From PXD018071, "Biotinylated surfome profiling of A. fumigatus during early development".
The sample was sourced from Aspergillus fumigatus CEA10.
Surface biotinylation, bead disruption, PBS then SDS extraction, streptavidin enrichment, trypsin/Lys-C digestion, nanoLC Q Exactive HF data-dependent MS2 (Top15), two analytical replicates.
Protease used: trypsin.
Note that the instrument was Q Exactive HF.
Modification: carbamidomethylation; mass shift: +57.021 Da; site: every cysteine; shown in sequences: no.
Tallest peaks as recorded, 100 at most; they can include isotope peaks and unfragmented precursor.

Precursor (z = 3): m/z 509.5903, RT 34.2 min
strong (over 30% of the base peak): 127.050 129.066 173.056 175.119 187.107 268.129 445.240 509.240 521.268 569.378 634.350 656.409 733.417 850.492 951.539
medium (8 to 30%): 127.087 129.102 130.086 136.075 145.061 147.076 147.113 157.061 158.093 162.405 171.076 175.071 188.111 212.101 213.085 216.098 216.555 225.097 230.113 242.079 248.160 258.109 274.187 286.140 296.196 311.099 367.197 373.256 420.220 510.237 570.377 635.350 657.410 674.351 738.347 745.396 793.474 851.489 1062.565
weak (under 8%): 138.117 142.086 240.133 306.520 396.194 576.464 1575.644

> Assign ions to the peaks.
{"145.061": "a2", "158.093": "y1-NH3", "173.056": "b2", "175.119": "y1", "242.079": "b3-H2O", "274.187": "y2", "296.196": "int(PVV)", "373.256": "y3", "569.378": "y5", "570.377": "y5 M+1", "634.350": "y12²⁺", "656.409": "y6", "657.410": "y6 M+1", "793.474": "y7", "850.492": "y8", "851.489": "y8 M+1", "951.539": "y9", "1062.565": "y10-NH3"}

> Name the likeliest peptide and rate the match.
1. GDSSTQTGHSPVVVR | 99%

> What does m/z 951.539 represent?
The ion observed at m/z 951.539 is y9. It represents the last 9 residues (TGHSPVVVR), charge 1+.

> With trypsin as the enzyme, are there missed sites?
Missed cleavages: none.

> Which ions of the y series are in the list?
y1, y2, y3, y5, y6, y7, y8, y9 and y12.